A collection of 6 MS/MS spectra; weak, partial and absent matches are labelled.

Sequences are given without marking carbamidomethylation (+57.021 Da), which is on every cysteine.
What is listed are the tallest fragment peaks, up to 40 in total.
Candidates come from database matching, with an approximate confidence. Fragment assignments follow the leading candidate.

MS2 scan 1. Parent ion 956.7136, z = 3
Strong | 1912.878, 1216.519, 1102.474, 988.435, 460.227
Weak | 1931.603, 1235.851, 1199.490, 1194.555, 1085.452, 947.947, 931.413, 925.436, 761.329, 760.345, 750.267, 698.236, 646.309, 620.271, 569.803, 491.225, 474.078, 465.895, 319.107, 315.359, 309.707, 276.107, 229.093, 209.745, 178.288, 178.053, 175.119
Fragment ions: y1 +R 175.119 | y4 +GNN 460.227 | y5 +W 646.309 | y6 +N 760.345 | y8 +GN 931.413 | y9 +G 988.435 | y10 +N 1102.474 | y11 +N 1216.519 | b3 +GNM[+15.9949] 319.107 | y10-NH3 1085.452 | y11-NH3 1199.490 | NN internal 229.093
Best hit: GNM[+15.9949]GGGNYGNQN[+0.9840]GGGNWNNGGNNWGNNR (prob. 0.55) / GNM[+15.9949]GGGNYGN[+0.9840]QNGGGNWNNGGNNWGNNR (prob. 0.10) / GNM[+15.9949]GGGN[+0.9840]YGNQNGGGNWNNGGNNWGNNR (prob. 0.10) / GNM[+15.9949]GGGNYGNQNGGGN[+0.9840]WNNGGNNWGNNR (prob. 0.10)
Observed mass: 2867.119 Da

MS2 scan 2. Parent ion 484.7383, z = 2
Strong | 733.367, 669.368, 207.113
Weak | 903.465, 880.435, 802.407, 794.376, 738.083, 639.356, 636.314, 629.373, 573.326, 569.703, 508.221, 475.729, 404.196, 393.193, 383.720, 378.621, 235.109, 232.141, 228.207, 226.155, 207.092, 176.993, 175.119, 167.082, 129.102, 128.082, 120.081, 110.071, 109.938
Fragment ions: y1 +R 175.119 | y3 +M[+15.9949]A 393.193 | y4 +D 508.221 | y5 +K 636.314 | y6 +P 733.367 | y7 +F 880.435 | b2 +SF 235.109 | y6-CH4SO 669.368 | a2 207.113 | p-NH3++ 475.729 | PK internal 226.155 | F immonium 120.081
Best hit: SFPKDM[+15.9949]AR isolated at M+1 (prob. 0.99)
Modifications: oxidation on M6 | Formula: C41H66N12O13S | Calculated monoisotopic mass: 966.4593 Da | Share of listed intensity explained: 78% | Observed mass: 967.462 Da (M+1 peak)

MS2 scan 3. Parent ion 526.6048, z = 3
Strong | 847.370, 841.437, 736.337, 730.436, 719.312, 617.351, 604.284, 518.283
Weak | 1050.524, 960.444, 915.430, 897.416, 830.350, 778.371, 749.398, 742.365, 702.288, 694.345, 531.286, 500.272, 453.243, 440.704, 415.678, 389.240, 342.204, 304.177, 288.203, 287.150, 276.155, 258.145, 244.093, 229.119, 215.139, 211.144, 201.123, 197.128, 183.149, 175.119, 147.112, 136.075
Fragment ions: y1 +K 147.112 | y2 +E 276.155 | y3 +I 389.240 | y4 +E 518.283 | y5 +V 617.351 | y6 +I 730.436 | b2 +FR 304.177 | b5 +EGN 604.284 | b6 +D 719.312 | b7 +Q 847.370 | b8 +I 960.444 | y2-H2O 258.145 | y4-H2O 500.272 | b2-NH3 287.150 | b6-NH3 702.288 | b7-NH3 830.350 | b7-NH3++ 415.678 | VE-CO internal 201.123 | VE internal 229.119 | DQ internal 244.093 | IVE internal 342.204
Best hit: FREGNDQIVEIEK isolated at M+1 (prob. 0.99)
Modifications: none | Formula: C68H109N19O24 | Calculated monoisotopic mass: 1575.7893 Da | Share of listed intensity explained: 73% | Observed mass: 1576.793 Da (M+1 peak)

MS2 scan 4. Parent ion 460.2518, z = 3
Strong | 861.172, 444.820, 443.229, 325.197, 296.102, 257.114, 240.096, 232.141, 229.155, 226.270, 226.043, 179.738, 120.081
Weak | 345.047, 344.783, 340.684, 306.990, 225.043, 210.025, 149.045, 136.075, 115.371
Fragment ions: y2 +GR 232.141 | b5++ 325.197
Best hit: RHLKNVDGPEGR isolated at M+1 (prob. 0.60)
Observed mass: 1377.734 Da (M+1 peak)

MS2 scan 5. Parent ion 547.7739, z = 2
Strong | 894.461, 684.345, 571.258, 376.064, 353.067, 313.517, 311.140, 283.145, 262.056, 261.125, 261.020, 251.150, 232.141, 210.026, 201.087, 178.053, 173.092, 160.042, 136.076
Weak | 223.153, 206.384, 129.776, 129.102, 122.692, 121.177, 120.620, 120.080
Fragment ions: y2 +GR 232.141 | y5 +HSD 571.258 | y6 +L 684.345 | b2 +YF 311.140 | a2 283.145 | F immonium 120.080 | Y immonium 136.076
Best hit: YFVLHSDGR isolated at M+1 (prob. 0.98)
Modifications: none | Formula: C50H72N14O14 | Calculated monoisotopic mass: 1092.5352 Da | Share of listed intensity explained: 32% | Observed mass: 1093.533 Da (M+1 peak)

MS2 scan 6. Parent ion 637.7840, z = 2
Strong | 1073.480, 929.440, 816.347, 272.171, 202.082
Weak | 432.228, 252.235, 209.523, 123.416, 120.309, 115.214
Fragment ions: y2 +PR 272.171 | y7 816.347 | y10 +GSL 1073.480 | b2 +NS 202.082
Best hit: NSGSLN[+0.9840]QDGEPR (prob. 0.70) / NSGSLNQ[+0.9840]DGEPR (prob. 0.15)
Observed mass: 1273.553 Da

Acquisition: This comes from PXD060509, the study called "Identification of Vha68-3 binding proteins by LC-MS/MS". The material is from Drosophila melanogaster. Protein digestion was performed with trypsin. The instrument was Orbitrap Fusion Lumos. The peak lists were processed by MaxQuant, which moves fragments of known charge to their 1+ m/z.